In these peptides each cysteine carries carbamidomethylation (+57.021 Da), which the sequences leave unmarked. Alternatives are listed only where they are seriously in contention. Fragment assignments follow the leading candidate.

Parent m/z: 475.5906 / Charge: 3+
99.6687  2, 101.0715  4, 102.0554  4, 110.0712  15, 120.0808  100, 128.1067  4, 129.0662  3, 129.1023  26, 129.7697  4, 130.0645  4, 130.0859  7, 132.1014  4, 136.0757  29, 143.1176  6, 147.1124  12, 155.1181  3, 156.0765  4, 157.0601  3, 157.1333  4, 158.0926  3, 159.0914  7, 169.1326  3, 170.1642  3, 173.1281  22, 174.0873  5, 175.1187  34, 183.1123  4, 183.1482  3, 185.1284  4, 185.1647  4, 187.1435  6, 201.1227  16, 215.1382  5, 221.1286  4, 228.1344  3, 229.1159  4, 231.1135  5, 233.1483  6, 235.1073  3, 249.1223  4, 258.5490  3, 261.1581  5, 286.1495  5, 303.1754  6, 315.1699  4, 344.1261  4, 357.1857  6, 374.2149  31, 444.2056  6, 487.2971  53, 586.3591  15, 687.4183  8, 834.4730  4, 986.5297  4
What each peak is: 175.1187 y1 +R, 303.1754 y2 +Q, 374.2149 y3 +A, 487.2971 y4 +L, 586.3591 y5 +V, 687.4183 y6 +T, 834.4730 y7 +F, 315.1699 b3 +NSL, 444.2056 b4 +E, 158.0926 y1-NH3, 286.1495 y2-NH3, 357.1857 y3-NH3, 174.0873 a2, 157.1333 internal-LA-CO, 173.1281 internal-SL-CO, 183.1123 internal-SL-H2O, 185.1284 internal-LA, 201.1227 internal-SL, 221.1286 internal-FT-CO, 231.1135 internal-FT-H2O, 249.1223 internal-FT, 101.0715 imm. Q, 102.0554 imm. E, 120.0808 imm. F
First choice: NSLEFFTVLAQR - 0.99
Chemical formula: C65H101N17O19 | Calculated monoisotopic mass: 1423.7460 Da | From protein: Guanine nucleotide-binding protein-like 3 (GNL3, Q9BVP2) | Protein positions: 360-371 | Organism: Homo sapiens

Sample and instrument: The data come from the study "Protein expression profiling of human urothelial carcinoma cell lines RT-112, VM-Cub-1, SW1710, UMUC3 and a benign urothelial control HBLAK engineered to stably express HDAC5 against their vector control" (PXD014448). The sample was obtained from Homo sapiens. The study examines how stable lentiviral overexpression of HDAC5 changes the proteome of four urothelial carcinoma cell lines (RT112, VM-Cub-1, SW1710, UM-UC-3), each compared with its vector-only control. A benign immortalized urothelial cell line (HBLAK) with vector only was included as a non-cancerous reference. Recorded for this sample: strain: UM-UC-3; material: cultured cells; genotype: HDAC5 overexpression (lentiviral); health: urothelial carcinoma; medium: DMEM GlutaMAX with 10% fetal calf serum. The protein sample was treated with trypsin for digestion. Tandem mass spectra were obtained on Q Exactive by means of HCD fragmentation.